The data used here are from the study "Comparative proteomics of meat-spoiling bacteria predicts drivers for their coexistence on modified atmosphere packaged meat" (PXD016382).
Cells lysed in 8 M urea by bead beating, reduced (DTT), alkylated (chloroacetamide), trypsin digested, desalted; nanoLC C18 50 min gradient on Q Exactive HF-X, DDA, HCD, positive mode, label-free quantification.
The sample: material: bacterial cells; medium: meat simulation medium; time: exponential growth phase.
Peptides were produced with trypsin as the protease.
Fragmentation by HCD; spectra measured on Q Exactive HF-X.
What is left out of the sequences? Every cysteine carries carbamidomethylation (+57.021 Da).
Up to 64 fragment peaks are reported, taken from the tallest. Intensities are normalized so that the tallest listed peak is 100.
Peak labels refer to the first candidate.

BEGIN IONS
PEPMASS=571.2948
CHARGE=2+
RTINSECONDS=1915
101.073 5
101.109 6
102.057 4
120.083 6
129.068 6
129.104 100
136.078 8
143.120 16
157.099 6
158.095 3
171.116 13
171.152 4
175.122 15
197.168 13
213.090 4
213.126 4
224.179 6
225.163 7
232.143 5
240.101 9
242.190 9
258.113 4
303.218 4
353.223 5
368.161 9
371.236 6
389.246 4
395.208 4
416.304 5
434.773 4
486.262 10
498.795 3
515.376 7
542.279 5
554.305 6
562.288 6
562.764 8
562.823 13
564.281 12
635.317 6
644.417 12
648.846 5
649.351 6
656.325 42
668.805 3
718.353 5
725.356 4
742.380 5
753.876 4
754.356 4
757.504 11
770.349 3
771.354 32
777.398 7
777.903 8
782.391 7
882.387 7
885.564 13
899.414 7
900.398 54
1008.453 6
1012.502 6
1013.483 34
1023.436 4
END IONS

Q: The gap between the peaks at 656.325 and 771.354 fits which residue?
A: The interval measures 115.029 and matches asparagine (N) with deamidation, residue mass 115.027.

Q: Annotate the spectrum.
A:
mz,ion
175.122,y1+ +R
232.143,y2+ +G
395.208,y3+ +Y
542.279,y4+ +F
656.325,y5+ +N
771.354,y6+ +N[+0.9840]
900.398,y7+ +E
1013.483,y8+ +L
242.190,b2+ +KL
371.236,b3+ +E
486.262,b4+ +N[+0.9840]
158.095,y1-NH3+
882.387,y7-H2O+
224.179,b2-H2O+
225.163,b2-NH3+
353.223,b3-H2O+
101.109,a1+
562.288,p-H2O++
102.057,E immonium
120.083,F immonium
136.078,Y immonium

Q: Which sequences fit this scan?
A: KLEN[+0.9840]NFYGR
Confidence: confident, 99%

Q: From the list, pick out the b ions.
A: b2, b3 and b4.

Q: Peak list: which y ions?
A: y1, y2, y3, y4, y5, y6, y7 and y8.